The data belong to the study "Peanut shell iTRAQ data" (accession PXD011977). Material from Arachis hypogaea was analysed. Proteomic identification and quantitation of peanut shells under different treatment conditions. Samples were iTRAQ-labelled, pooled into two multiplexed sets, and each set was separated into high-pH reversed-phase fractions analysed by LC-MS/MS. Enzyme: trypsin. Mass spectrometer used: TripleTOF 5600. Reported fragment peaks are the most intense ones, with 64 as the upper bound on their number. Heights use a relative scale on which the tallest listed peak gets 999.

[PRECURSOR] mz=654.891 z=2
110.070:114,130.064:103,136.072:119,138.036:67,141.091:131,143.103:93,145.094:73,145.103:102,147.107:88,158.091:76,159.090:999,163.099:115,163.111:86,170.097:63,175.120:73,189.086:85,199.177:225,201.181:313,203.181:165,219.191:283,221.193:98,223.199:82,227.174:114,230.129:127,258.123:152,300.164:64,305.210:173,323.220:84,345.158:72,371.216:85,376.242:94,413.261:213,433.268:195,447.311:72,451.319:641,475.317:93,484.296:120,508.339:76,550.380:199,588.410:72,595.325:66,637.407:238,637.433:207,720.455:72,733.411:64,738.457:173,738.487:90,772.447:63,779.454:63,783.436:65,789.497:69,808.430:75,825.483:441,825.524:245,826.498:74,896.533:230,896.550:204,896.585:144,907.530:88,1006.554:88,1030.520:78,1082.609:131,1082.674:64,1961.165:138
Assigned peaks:
* 451.319 = y(1) +K(+304.21)
* 550.380 = y(2) +V
* 637.407 = y(3) +S
* 738.457 = y(4) +T
* 825.483 = y(5) +S
* 896.533 = y(6) +A
* 1082.609 = y(7) +W
* 227.174 = b(2) +LL
* 413.261 = b(3) +W
* 484.296 = b(4) +A
* 720.455 = y(4)-H2O
* 199.177 = a(2)
* 189.086 = internal-ST
* 230.129 = internal-WA-CO
* 258.123 = internal-WA
* 159.090 = imm(W)
* 305.210 = tag ion
Match: LLWASTSVK(+304.21) (99%)
Elemental formula: C54[13C]7H101N14[15N]O16
Cleavages seen: 7 of 8
Protein: Uncharacterized protein (Ahy_A04g017076, A0A445D9V9)
Position in protein: 330-338
Order not fixed by the main ion series: none